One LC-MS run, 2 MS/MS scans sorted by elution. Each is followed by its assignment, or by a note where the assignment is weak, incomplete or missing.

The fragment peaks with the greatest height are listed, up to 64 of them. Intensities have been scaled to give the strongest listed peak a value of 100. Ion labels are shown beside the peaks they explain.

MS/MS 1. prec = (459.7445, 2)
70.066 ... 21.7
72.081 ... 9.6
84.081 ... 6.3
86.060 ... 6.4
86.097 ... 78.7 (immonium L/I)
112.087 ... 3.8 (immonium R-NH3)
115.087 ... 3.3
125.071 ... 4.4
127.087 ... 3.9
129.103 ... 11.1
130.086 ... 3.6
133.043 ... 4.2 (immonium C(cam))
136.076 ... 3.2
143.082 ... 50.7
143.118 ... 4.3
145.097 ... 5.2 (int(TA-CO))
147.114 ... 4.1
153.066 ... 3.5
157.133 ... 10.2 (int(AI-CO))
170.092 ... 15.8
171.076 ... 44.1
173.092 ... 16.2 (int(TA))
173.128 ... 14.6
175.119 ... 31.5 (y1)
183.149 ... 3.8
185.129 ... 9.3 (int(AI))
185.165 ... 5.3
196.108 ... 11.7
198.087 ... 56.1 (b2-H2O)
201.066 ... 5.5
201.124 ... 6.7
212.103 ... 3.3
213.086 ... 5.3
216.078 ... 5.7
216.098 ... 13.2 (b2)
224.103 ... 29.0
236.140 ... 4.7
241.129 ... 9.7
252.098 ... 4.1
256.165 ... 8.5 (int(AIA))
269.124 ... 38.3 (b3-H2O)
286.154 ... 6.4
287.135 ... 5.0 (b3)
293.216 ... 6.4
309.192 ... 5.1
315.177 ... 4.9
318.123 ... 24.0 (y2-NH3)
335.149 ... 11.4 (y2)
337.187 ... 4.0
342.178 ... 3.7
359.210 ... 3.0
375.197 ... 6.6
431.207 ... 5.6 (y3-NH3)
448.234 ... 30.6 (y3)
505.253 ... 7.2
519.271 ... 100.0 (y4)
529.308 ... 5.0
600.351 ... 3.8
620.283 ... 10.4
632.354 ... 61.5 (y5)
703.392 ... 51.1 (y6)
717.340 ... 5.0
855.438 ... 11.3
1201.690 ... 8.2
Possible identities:
1. [Carbamidomethyl]-GTAIAIC[Carbamidomethyl]R	more likely than not, 70%
2. anything else	less likely, 30%

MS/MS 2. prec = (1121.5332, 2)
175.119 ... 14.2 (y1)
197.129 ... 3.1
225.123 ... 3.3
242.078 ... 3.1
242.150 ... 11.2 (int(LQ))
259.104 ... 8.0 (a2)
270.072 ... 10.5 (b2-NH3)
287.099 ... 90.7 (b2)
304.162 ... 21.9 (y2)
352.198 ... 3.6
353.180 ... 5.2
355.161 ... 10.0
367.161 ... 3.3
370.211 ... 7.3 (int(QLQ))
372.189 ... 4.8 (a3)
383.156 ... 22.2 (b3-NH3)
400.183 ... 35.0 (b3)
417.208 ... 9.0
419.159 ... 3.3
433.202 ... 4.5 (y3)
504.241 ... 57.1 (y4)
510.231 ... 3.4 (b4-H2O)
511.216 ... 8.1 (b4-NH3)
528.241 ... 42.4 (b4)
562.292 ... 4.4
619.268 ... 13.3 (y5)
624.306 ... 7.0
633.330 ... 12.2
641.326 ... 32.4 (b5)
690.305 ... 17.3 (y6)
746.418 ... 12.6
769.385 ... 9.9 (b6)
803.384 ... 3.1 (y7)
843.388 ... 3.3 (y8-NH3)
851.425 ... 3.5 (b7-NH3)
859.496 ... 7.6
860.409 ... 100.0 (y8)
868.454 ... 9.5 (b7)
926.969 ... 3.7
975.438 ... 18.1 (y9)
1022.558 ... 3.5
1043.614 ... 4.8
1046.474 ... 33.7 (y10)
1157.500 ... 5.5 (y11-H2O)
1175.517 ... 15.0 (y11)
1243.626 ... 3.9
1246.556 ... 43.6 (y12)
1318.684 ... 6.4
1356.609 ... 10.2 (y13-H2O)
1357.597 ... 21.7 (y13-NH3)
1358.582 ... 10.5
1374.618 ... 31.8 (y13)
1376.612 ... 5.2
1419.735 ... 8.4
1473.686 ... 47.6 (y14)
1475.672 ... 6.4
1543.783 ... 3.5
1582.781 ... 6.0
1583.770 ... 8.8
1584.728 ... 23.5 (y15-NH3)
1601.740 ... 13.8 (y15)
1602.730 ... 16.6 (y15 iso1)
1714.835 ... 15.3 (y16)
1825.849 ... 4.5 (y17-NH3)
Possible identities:
1. [Carbamidomethyl]-NDLQLQVQAEADGLADAEER	about even, 45%
2. ND[Carbamidomethyl]LQLQVQAEADGLADAEER	less likely, 15%
3. anything else	about even, 40%
Positional isomers that this scan does not fully resolve.

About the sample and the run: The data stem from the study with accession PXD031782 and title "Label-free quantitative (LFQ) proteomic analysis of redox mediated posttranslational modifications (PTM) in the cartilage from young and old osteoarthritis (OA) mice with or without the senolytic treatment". The sample under study is from Mus musculus. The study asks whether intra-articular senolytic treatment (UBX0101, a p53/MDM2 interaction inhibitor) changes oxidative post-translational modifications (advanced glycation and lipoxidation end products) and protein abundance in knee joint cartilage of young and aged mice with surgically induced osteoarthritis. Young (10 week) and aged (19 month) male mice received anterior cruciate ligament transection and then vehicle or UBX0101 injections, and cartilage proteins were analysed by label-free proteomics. The proteins had been digested by trypsin. The mass spectrometer used for acquisition was Q Exactive HF.